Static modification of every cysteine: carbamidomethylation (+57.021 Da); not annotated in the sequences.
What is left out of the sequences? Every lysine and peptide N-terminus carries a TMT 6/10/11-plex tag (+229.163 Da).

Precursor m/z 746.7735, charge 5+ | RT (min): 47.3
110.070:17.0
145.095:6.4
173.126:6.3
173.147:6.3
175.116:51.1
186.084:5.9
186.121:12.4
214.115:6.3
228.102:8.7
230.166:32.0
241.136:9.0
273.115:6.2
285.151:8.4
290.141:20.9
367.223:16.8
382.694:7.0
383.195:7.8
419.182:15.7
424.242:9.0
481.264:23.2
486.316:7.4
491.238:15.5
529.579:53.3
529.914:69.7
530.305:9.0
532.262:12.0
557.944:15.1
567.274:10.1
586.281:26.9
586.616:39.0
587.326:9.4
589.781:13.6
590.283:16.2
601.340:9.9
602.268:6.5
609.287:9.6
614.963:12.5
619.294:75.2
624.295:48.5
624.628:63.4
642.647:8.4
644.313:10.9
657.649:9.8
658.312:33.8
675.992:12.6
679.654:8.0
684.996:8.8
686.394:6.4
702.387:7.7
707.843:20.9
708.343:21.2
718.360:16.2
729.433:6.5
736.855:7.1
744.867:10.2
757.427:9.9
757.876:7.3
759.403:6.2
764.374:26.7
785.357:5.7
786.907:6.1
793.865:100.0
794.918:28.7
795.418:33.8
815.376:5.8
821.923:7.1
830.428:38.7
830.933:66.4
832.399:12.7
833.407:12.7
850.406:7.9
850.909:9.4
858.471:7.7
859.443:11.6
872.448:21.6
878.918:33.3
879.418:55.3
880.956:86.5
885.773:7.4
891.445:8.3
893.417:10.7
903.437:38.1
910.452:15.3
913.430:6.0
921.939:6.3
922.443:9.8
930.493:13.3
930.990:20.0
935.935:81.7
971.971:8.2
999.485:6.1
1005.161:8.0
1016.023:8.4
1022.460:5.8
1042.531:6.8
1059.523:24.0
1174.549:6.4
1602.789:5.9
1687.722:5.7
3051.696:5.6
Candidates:
#1 HGGPADEERHVGDLGNVTAGKDGVANVSIEDR - 0.99
PTMs: only the fixed ones
Monoisotopic mass: 3728.8872 Da
Share of listed intensity explained: 83%
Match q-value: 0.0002
Source protein: Superoxide dismutase [Cu-Zn] (Sod1, P08228)
Location: 72-103
Order not shown by the fragments: P4-D6, G20-K21, G23-V24
Ions assigned: 110.070 H immonium | 175.116 y1 | 186.084 int AN | 186.121 int NV-CO | 214.115 int NV | 230.166 cleaved tag | 241.136 b3^2 | 273.115 y2-NH3 | 285.151 int LGN | 290.141 y2 | 367.223 b1 | 382.694 b6^2 | 419.182 y3 | 424.242 b2 | 481.264 b3 | 486.316 int AGK | 491.238 b12^3 | 529.579 b13^3 | 529.914 b13^3 13C | 530.305 int GKD | 532.262 y4 | 567.274 b14^3 | 586.281 b15^3 | 586.616 b15^3 13C | 587.326 int GKDG | 589.781 b9^2 | 590.283 b9^2 13C | 601.340 int AGKD | 602.268 y5-NH3 | 619.294 y5 | 624.295 b16^3 | 624.628 b16^3 13C | 658.312 b10^2 | 707.843 b11^2 | 708.343 b11^2 13C | 718.360 y6 | 764.374 b6 | 785.357 b13-NH3^2 | 793.865 b13^2 | 794.918 y13^2 | 795.418 y13^2 13C | 815.376 y7-NH3 | 821.923 y14-NH3^2 | 830.428 y14^2 | 830.933 y14^2 13C | 832.399 y7 | 833.407 y7 13C | 850.406 b14^2 | 850.909 b14^2 13C | 872.448 y15-NH3^2 | 878.918 b15^2 | 879.418 b15^2 13C | 880.956 y15^2 | 893.417 b7 | 903.437 y8 | 930.493 y16^2 | 930.990 y16^2 13C | 935.935 b16^2 | 1016.023 y18^2 | 1022.460 b8 | 1059.523 y10 | 1174.549 y11

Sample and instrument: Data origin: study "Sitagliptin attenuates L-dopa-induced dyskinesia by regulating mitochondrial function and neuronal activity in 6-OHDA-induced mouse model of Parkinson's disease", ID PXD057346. In terms of species, the sample is from Mus musculus. Recorded for this sample: run type: fraction series; material: striatum; mixed conditions: vehicle + L-dopa and sitagliptin + L-dopa; fraction: fraction 07. Protease used: trypsin. The instrument was Orbitrap Exploris 240, and the fragmentation method was HCD.